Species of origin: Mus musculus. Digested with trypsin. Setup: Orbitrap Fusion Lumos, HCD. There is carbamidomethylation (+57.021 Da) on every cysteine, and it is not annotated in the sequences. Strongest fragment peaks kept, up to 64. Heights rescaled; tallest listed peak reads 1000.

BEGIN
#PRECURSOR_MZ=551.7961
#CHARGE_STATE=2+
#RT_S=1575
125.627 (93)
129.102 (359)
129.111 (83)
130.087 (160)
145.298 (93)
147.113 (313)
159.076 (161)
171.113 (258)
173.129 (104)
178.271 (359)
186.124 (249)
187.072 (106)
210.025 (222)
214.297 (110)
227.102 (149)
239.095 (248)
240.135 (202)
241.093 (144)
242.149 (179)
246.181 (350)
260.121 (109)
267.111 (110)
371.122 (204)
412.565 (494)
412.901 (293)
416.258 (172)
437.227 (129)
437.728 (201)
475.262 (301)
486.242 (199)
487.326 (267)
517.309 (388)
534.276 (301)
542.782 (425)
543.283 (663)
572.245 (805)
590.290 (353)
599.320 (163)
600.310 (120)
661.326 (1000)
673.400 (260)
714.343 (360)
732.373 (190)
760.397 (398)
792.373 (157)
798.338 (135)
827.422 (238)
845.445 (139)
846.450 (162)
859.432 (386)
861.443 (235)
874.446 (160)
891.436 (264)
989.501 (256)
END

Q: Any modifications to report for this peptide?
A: Nope.

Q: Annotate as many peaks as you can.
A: 475.262: y5; 590.290: y6 +D; 661.326: y7 +A; 760.397: y8 +V; 861.443: y9 +T; 989.501: y11 +GA; 171.113: b2 +LG; 242.149: b3 +A; 543.283: parent-NH3²⁺

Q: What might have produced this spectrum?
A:
#1 LGATVADSGVGR (confidence 99%)

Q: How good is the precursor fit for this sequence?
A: The theoretical value, m/z 551.7962, yields a relative error of -0.2 ppm.

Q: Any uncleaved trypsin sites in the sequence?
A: None.